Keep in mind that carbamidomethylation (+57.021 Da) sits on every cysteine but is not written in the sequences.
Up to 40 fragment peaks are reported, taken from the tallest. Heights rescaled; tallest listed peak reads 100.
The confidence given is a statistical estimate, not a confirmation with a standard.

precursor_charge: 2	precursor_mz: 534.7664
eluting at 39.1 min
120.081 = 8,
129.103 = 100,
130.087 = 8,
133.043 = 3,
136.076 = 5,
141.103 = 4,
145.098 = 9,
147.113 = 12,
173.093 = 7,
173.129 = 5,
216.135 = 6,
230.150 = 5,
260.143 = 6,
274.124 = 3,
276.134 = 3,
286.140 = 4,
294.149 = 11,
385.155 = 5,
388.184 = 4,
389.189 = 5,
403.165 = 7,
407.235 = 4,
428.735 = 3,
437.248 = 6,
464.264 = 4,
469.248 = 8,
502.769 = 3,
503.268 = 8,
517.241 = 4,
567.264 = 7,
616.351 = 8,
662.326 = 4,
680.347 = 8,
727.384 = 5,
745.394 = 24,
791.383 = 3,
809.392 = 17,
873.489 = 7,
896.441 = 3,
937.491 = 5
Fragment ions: y1-H2O = 129.10; y6-CH4SO = 745.39; y6 = 809.39; y1 = 147.11; y2 = 294.15; y7++ = 469.25; y5 = 680.35; y1-NH3 = 130.09; y5-CH4SO = 616.35; y4-CH4SO = 503.27; y7-CH4SO = 873.49; int. ELC = 403.17; y4 = 567.26; b2 = 260.14; y7-CH4SO++ = 437.25; b3 = 389.19; int. ELC-H2O = 385.16; y2-CH4SO = 230.15; y7 = 937.49; y3 = 407.24; y6-H2O = 791.38; prec-CH4SO++ = 502.77; imm C(cam) = 133.04
Candidates, best first:
1. MKELCIM[Oxidation]K (0.99)
Modifications: oxidation on M7 | Precursor mass error: +0.5 ppm | Matched intensity: 76% | Bonds covered: 7 of 7 | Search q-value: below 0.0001 | Order not fixed by the main ion series: none

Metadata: Biological source: Bombyx mori. Sample details: material: whole animal; time: pupa, day 3 post-pupation; stage: pupa. Protein digestion was performed with trypsin. The fragmentation method was HCD, and the measurements were made on Orbitrap Exploris 480.